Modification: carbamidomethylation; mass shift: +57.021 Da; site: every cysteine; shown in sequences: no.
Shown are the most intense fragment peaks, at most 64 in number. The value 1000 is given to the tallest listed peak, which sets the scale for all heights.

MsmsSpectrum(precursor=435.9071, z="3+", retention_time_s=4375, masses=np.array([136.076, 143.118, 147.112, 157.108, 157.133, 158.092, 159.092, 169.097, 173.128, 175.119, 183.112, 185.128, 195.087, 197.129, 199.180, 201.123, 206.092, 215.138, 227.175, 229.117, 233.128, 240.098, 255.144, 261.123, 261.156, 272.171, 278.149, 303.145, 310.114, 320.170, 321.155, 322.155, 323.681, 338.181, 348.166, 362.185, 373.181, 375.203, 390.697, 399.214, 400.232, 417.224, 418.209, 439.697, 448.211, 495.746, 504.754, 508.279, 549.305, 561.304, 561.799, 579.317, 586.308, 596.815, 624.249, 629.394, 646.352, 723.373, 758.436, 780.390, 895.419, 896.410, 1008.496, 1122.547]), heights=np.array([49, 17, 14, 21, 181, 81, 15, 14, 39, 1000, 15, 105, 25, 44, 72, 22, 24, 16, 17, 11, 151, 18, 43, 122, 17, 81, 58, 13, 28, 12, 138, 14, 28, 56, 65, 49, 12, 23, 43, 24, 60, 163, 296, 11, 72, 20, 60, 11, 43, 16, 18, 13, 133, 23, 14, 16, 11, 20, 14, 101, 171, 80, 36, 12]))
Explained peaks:
175.119	y1
272.171	y2
400.232	y3
586.308	y4
723.373	y5
362.185	y5 2+
780.390	y6
390.697	y6 2+
895.419	y7
448.211	y7 2+
1008.496	y8
504.754	y8 2+
561.304	y9 2+
596.815	y10 2+
185.128	b2
157.108	y1-H2O
158.092	y1-NH3
255.144	y2-NH3
439.697	y7-NH3 2+
495.746	y8-H2O 2+
157.133	a2
195.087	int. GH
199.180	int. LI-CO
201.123	int. ID-CO
227.175	int. LI
229.117	int. ID
310.114	int. DGH
159.092	immonium W
Leading candidate: IALIDGHWQPR (confidence 99%)
Modifications: none
Elemental formula: C60H92N18O15
Monoisotopic mass: 1304.6990 Da
Error: +0.4 ppm
Matched intensity: 60%
Cleavages seen: 10 of 10
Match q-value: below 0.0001
Protein match: Mannose-6-phosphate isomerase (With a Cupin 2, conserved barrel) (Rmet_4738, Q1LE26)
Protein positions: 26-36
Order taken from the database: none

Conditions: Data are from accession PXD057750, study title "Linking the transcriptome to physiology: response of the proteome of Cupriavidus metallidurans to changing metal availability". The analysed material came from Cupriavidus metallidurans CH34. Sample details: medium: Tris-buffered mineral salt medium with sodium gluconate. For digestion, trypsin was used. The fragmentation method was HCD, and the measurements were made on Orbitrap Exploris 480.